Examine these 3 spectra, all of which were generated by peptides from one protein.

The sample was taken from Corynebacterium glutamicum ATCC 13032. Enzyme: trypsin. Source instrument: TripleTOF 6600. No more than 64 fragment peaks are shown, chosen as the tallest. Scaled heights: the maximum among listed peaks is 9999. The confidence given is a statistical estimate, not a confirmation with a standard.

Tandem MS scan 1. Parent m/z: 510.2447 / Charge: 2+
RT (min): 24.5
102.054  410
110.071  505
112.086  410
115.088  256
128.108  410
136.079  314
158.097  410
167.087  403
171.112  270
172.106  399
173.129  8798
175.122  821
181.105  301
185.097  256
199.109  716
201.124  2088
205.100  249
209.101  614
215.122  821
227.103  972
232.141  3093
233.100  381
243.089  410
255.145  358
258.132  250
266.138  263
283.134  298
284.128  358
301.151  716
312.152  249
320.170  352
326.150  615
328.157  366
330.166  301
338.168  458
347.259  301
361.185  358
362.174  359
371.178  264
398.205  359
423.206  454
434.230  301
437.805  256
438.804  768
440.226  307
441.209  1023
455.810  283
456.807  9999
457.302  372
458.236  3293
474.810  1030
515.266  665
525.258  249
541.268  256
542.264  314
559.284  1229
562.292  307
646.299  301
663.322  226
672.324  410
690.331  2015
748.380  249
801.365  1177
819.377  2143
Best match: SLEMTPEGR
Estimated probability: 99%
Fragment matches:
m/z 102.054: imm. E
m/z 171.112: int TP-CO
m/z 173.129: a2
m/z 175.122: y1
m/z 199.109: int TP
m/z 201.124: b2
m/z 227.103: int PE
m/z 232.141: y2
m/z 312.152: b3-H2O
m/z 330.166: b3
m/z 361.185: y3
m/z 440.226: y4-H2O
m/z 441.209: y4-NH3
m/z 458.236: y4
m/z 541.268: y5-H2O
m/z 542.264: y5-NH3
m/z 559.284: y5
m/z 672.324: y6-H2O
m/z 690.331: y6
m/z 801.365: y7-H2O
m/z 819.377: y7

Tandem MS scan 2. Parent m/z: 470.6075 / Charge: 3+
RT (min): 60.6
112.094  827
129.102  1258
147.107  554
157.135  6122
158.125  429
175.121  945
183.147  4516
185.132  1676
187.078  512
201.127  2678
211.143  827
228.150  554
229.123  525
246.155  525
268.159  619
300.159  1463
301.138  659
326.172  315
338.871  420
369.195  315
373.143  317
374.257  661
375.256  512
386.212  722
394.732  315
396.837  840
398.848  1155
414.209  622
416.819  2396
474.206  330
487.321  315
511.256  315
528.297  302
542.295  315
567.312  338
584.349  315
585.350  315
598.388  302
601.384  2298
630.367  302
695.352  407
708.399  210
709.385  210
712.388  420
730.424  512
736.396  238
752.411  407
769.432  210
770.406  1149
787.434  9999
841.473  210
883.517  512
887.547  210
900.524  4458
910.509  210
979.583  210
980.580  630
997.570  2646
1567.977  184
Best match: AIDLPLGENLKAR
Estimated probability: 99%
Fragment matches:
m/z 157.135: a2
m/z 175.121: y1
m/z 211.143: int LP
m/z 246.155: y2
m/z 300.159: b3
m/z 326.172: int DLP
m/z 374.257: y3
m/z 511.256: int PLGEN
m/z 584.349: y5-NH3
m/z 601.384: y5
m/z 730.424: y6
m/z 769.432: y7-H2O
m/z 770.406: y7-NH3
m/z 787.434: y7
m/z 900.524: y8
m/z 979.583: y9-H2O
m/z 997.570: y9

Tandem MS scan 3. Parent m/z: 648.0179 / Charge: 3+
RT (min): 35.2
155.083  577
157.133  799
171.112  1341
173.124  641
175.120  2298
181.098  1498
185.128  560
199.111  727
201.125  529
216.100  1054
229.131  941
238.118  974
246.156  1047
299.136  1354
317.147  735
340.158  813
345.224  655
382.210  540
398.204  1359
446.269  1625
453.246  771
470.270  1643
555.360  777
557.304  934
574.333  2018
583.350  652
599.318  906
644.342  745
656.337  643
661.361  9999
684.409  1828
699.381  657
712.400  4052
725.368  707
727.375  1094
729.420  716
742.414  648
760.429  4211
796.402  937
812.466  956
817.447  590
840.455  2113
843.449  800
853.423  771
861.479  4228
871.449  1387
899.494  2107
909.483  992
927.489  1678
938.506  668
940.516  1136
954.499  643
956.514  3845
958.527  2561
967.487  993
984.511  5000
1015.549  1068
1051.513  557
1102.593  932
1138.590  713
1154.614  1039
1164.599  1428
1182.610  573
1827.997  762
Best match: IAERLEQSGPTVSQTVAR
Estimated probability: 99%
Fragment matches:
m/z 157.133: a2
m/z 171.112: int VA
m/z 175.120: y1
m/z 185.128: b2
m/z 201.125: int TV
m/z 229.131: y2-NH3
m/z 246.156: y2
m/z 299.136: int SQT-H2O
m/z 317.147: int SQT
m/z 345.224: y3
m/z 446.269: y4
m/z 453.246: b4-NH3
m/z 470.270: b4
m/z 555.360: a5
m/z 557.304: y5-NH3
m/z 574.333: y5
m/z 583.350: b5
m/z 644.342: y6-NH3
m/z 661.361: y6
m/z 712.400: b6
m/z 742.414: y7-H2O
m/z 760.429: y7
m/z 812.466: a7
m/z 840.455: b7
m/z 861.479: y8
m/z 899.494: a8
m/z 909.483: b8-H2O
m/z 927.489: b8
m/z 940.516: y9-H2O
m/z 956.514: a9
m/z 958.527: y9
m/z 967.487: b9-NH3
m/z 984.511: b9
m/z 1015.549: y10
m/z 1102.593: y11
m/z 1154.614: a11
m/z 1164.599: b11-H2O
m/z 1182.610: b11

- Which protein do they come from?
  Diphtheria toxin repressor (dtxR, Q8NP95).

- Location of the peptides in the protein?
  IAERLEQSGPTVSQTVAR (30-47), SLEMTPEGR (61-69), AIDLPLGENLKAR (152-164).

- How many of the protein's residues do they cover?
  Coverage = 40/228 residues = 18%.